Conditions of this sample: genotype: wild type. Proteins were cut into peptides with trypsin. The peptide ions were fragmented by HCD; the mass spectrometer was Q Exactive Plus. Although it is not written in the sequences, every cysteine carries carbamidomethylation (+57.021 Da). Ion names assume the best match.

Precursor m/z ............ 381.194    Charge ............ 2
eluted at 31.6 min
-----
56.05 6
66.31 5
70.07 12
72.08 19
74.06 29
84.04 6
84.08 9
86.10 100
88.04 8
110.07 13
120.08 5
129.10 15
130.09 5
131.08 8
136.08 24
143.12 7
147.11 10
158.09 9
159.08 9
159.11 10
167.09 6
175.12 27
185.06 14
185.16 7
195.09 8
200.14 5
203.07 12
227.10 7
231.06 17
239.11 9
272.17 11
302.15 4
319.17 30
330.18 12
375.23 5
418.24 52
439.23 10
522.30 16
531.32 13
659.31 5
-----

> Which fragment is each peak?
- 175.12: y_1 +R
- 319.17: y_3 +SG
- 418.24: y_4 +V
- 531.32: y_5 +I
- 231.06: b_2 +DD
- 158.09: y_1-NH3
- 302.15: y_3-NH3
- 88.04: a_1
- 203.07: a_2
- 72.08: imm V
- 86.10: imm L/I

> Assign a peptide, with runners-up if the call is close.
* DDIVSGR (0.98)

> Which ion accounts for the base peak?
At m/z 86.10: imm L/I, corresponding to the immonium ion of leucine or isoleucine.